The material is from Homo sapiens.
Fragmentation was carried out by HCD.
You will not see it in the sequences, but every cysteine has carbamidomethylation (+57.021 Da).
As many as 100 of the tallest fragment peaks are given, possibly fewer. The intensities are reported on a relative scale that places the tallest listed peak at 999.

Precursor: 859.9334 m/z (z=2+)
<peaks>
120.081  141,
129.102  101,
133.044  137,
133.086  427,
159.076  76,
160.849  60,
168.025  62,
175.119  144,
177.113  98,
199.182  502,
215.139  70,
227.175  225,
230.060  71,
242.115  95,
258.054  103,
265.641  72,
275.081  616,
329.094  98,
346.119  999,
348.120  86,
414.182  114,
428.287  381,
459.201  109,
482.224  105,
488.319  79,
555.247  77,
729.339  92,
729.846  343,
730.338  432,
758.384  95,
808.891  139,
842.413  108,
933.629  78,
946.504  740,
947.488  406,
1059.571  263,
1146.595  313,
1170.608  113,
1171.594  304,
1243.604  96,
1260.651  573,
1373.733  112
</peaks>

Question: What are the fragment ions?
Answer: 175.12 y1 +R, 488.32 y4 +SLL, 946.50 y8, 1059.57 y9 +L, 1146.60 y10 +S, 1260.65 y11 +N, 1373.73 y12 +L, 275.08 b2 +CN, 346.12 b3 +A, 459.20 b4 +L, 1243.60 y11-NH3, 258.05 b2-NH3, 329.09 b3-NH3, 133.04 a1, 199.18 LL-CO internal, 227.18 LL internal

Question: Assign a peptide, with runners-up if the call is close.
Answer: CNALNSLSENQSLLR, probability 99%

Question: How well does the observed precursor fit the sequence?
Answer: We calculate m/z 859.9281, so the error is +6.1 ppm.

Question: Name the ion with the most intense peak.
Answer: m/z 346.119 is labelled b3, which refers to the first 3 residues (CNA), charge 1+.

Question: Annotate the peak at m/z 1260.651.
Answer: m/z 1260.651 is y11: the last 11 residues (NSLSENQSLLR), charge 1+.